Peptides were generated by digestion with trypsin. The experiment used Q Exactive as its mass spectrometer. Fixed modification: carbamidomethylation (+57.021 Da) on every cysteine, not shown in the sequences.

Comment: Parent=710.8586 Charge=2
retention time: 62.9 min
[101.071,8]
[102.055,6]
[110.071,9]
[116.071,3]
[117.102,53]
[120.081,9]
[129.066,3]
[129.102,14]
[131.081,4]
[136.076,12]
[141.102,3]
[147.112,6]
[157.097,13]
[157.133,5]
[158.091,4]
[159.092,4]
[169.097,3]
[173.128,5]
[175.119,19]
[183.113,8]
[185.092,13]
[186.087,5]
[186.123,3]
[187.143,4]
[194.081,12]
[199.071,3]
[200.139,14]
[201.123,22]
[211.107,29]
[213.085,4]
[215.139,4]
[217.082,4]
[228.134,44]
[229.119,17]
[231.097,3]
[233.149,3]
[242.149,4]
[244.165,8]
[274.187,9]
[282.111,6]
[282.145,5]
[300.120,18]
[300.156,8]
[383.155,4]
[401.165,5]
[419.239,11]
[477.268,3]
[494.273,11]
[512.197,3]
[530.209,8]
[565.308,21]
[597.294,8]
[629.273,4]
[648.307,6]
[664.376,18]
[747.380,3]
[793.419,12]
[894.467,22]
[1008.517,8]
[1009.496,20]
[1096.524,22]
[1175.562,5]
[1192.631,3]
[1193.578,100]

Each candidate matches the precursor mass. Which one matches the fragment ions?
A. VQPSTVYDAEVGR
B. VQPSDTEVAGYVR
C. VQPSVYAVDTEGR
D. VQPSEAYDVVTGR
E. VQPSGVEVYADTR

B
Matched ions (b and y): 6 for A, 12 for B, 6 for C, 6 for D and 6 for E.

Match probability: 0.99
Assigned peaks: [(1193.578, "y11"), (228.134, "b2"), (211.107, "b2-NH3"), (201.123, "int. EV-CO"), (894.467, "y8"), (1096.524, "y10"), (565.308, "y5"), (1009.496, "y9"), (175.119, "y1"), (300.120, "int. PSD"), (664.376, "y6"), (229.119, "int. EV"), (200.139, "a2"), (157.097, "int. PS-CO"), (185.092, "int. PS"), (136.076, "imm(Y)"), (793.419, "y7"), (419.239, "y3-H2O"), (494.273, "y4"), (274.187, "y2"), (597.294, "y11^2"), (300.156, "int. EVA"), (530.209, "int. PSDTE"), (101.071, "imm(Q)"), (102.055, "imm(E)"), (401.165, "int. PSDT"), (282.145, "int. EVA-H2O"), (1175.562, "y11-H2O"), (629.273, "int. PSDTEV"), (217.082, "int. DT"), (158.091, "y1-NH3"), (213.085, "int. TE-H2O"), (231.097, "int. TE"), (199.071, "int. DT-H2O"), (129.066, "int. AG")]